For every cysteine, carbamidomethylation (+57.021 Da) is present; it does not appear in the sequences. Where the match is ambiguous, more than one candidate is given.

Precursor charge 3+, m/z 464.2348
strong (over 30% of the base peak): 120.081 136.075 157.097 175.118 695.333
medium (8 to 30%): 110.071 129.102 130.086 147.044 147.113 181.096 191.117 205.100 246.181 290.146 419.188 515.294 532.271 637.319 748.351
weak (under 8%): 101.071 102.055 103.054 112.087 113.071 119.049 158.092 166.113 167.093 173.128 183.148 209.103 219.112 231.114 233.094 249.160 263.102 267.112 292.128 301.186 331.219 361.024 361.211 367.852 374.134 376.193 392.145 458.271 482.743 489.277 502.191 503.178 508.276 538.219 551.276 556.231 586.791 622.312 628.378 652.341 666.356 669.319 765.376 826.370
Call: FAAHEEFLDRR - 99%
Explained intensity: 30%; Bond coverage: 6 of 10; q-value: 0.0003; Precursor neutral mass: 1389.683 Da
Interpreted peaks: y1 = 175.12, y2 = 331.22, y2^2 = 166.11, y7^2 = 482.74, y8^2 = 551.28, y8^3 = 367.85, y9^2 = 586.79, y10^2 = 622.31, b2 = 219.11, b3 = 290.15, y1-NH3 = 158.09, b4-H2O^2 = 205.10, a2 = 191.12, Imm-E = 102.06, Imm-H = 110.07, Imm-R-NH3 = 112.09, Imm-F = 120.08

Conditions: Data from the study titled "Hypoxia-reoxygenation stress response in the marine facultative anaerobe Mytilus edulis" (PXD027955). The sample is from Mytilus edulis. Sample details: material: digestive gland mitochondria; extract: phosphoprotein enrichment; treatment: hypoxia-reoxygenation (10 min anoxia, 15 min reoxygenation). Enzyme used for proteolysis: trypsin. Run on Q Exactive.